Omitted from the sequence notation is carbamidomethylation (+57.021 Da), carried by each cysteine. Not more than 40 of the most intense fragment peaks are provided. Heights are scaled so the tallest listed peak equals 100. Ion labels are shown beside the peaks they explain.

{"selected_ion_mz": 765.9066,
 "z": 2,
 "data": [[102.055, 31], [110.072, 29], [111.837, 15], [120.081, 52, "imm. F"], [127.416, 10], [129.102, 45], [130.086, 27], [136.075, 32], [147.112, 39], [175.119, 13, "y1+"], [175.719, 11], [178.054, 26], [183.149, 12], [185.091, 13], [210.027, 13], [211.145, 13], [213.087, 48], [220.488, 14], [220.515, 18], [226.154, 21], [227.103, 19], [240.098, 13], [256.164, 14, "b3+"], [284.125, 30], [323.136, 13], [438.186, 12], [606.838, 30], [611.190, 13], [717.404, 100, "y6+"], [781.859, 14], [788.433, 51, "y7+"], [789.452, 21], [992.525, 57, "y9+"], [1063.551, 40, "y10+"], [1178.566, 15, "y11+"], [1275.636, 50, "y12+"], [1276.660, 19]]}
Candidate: AALPDAGFAPNAFLR
P(correct): 90%
Alternative assignments: none found
PTMs: none | Formula: C71H107N19O19 | Error: -0.3 ppm | Share of listed intensity explained: 40% | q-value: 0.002 | Neutral mass: 1529.799 Da | Termini: one end was not made by the enzyme | Order not shown by the fragments: A1-L3, G7-F8, P10-L14

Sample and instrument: For digestion, trypsin was used. The measurements were made on Orbitrap Fusion. These are deconvoluted peaks, so an ion of higher charge, the precursor included, can appear at its 1+ m/z.